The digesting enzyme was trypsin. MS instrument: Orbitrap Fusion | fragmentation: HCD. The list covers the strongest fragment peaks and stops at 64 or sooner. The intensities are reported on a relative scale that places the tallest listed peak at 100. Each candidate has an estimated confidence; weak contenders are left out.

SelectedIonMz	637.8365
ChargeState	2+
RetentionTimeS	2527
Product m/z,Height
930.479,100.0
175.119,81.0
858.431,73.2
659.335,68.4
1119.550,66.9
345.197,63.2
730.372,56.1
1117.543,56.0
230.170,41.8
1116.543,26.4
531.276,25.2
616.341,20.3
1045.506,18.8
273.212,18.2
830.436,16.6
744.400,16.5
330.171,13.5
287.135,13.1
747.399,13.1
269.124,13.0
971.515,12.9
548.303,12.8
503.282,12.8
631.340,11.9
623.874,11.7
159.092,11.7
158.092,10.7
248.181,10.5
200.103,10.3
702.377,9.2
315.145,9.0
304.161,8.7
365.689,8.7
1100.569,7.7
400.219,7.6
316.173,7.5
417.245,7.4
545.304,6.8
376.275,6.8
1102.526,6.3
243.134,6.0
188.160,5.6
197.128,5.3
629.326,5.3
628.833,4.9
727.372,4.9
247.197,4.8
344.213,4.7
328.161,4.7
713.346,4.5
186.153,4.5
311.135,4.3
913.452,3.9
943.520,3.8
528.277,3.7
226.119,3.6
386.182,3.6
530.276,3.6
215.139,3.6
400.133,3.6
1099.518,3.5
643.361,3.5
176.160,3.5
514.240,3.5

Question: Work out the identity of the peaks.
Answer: y1 175.119 | y2 304.161 | y3 417.245 | y4 545.304 | y5 616.341 | y6 744.400 | y7 930.479 | b1 345.197 | b2 531.276 | b3 659.335 | b4 730.372 | b5 858.431 | b6 971.515 | y1-NH3 158.092 | y2-NH3 287.135 | y3-NH3 400.219 | y4-NH3 528.277 | y6-NH3 727.372 | y7-NH3 913.452 | b4-NH3 713.346 | a2 503.282 | a3 631.340 | a4 702.377 | a5 830.436 | a6 943.520 | p-H2O++ 628.833 | p-NH3++ 629.326 | int QA 200.103 | int IE-CO 215.139 | int IE 243.134 | int WQ 315.145 | int QAQ 328.161 | int WQA 386.182 | int WQAQ 514.240 | imm. W 159.092 | intact tag 230.170

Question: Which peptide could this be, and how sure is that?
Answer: [TMT6plex]-DWQAQIER
Confidence: 99%
Competing matches: n/a

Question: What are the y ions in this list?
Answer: y1, y2, y3, y4, y5, y6 and y7.

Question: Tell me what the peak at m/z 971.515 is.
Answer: That peak, m/z 971.515, is b6: the first 6 residues (DWQAQI), charge 1+.